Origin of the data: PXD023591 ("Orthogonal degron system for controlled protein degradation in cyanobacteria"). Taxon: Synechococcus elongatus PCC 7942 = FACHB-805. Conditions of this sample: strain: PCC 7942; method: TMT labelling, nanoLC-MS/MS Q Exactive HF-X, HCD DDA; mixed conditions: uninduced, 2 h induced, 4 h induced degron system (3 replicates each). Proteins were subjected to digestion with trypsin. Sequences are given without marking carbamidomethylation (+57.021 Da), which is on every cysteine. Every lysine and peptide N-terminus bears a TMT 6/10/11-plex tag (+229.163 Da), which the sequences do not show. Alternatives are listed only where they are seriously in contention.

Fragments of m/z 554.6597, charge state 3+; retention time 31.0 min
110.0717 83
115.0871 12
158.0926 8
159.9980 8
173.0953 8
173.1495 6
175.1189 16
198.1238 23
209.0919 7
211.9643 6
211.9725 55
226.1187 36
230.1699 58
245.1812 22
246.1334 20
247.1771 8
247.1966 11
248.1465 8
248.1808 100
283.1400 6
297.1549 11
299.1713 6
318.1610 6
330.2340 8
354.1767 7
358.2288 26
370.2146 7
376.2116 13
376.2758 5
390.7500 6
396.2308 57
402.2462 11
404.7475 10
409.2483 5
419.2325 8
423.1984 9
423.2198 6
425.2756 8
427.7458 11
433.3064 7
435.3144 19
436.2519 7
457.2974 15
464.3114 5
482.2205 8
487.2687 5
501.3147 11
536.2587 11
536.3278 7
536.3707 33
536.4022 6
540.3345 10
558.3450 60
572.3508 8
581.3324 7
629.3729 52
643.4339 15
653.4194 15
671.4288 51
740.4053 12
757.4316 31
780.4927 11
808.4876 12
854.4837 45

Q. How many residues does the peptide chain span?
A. Residue count: 14.

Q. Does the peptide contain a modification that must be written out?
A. Negative.

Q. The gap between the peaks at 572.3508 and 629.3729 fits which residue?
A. The gap amounts to 57.0221; the matching residue is glycine (G) at residue mass 57.0215.

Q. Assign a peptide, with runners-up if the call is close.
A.
- QVTLHPQGAVAVGR 99%

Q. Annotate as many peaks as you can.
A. {"y1": 175.1189, "y4": 402.2462, "y5": 501.3147, "y6": 572.3508, "y7": 629.3729, "y8": 757.4316, "y9": 854.4837, "y9 2+": 427.7458, "b1": 358.2288, "b2": 457.2974, "b3": 558.3450, "b4": 671.4288, "b5": 808.4876, "b5 2+": 404.7475, "b9 2+": 581.3324, "y1-NH3": 158.0926, "y8-NH3": 740.4053, "y9-NH3 2+": 419.2325, "b3-H2O": 540.3345, "b4-H2O": 653.4194, "b5-NH3 2+": 396.2308, "a1": 330.2340, "a4": 643.4339, "a5": 780.4927, "internal PQ-CO": 198.1238, "internal PQ": 226.1187, "internal PQG": 283.1400, "internal GAVA": 299.1713, "internal PQGA": 354.1767, "imm(H)": 110.0717, "cleaved tag": 230.1699}

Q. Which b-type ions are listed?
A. b1, b2, b3, b4, b5 and b9.

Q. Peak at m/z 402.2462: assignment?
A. The peak at m/z 402.2462 belongs to y4, i.e. the last 4 residues (AVGR), charge 1+.

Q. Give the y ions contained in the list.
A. y1, y4, y5, y6, y7, y8 and y9.

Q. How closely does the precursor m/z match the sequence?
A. The theoretical m/z is 554.6598, which gives an error of -0.2 ppm.